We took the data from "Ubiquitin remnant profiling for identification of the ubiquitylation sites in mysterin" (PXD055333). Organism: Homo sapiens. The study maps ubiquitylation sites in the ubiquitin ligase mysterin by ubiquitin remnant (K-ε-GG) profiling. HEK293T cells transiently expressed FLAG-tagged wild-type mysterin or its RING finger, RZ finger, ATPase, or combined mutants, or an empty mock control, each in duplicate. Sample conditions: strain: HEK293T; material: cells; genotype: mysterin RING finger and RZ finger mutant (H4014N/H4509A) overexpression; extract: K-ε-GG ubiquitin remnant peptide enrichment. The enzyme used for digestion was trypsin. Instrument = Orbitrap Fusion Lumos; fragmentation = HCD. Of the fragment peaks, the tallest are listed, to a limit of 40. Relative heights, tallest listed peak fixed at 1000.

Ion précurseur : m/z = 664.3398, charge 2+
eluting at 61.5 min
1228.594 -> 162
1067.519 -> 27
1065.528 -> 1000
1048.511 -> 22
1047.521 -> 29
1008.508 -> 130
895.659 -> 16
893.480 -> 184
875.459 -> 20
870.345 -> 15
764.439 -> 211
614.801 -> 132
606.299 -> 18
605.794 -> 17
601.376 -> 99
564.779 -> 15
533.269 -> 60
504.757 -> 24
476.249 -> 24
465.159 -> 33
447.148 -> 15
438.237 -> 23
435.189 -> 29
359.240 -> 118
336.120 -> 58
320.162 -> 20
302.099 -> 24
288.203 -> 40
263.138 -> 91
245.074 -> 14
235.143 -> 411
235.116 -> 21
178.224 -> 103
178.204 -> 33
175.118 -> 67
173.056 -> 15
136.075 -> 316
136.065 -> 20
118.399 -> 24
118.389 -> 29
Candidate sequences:
1) VYGDEYK[GG]ALR | highly likely
PTMs: a diglycine remnant of ubiquitin on K7
Calculated mass: 1326.6568 Da
Intensity explained: 90%
Backbone bonds with an ion: 9 of 9
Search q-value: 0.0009
From protein: E3 ubiquitin-protein ligase RNF213 (RNF213, Q63HN8)
Precursor neutral mass: 1326.665 Da
Specificity: one end was not made by the enzyme
Annotation: 136.075 is imm(Y); 173.056 is internal GD; 175.118 is y1; 235.143 is a2; 245.074 is internal DE; 263.138 is b2; 288.203 is y2; 302.099 is internal GDE; 320.162 is b3; 336.120 is internal YGD; 359.240 is y3; 435.189 is b4; 438.237 is y6-H2O++; 465.159 is internal YGDE; 504.757 is y7++; 533.269 is y8++; 601.376 is y4; 605.794 is y9-H2O++; 606.299 is y9-H2O++ iso1; 614.801 is y9++; 764.439 is y5; 893.480 is y6; 1008.508 is y7; 1047.521 is y8-H2O; 1048.511 is y8-NH3; 1065.528 is y8; 1228.594 is y9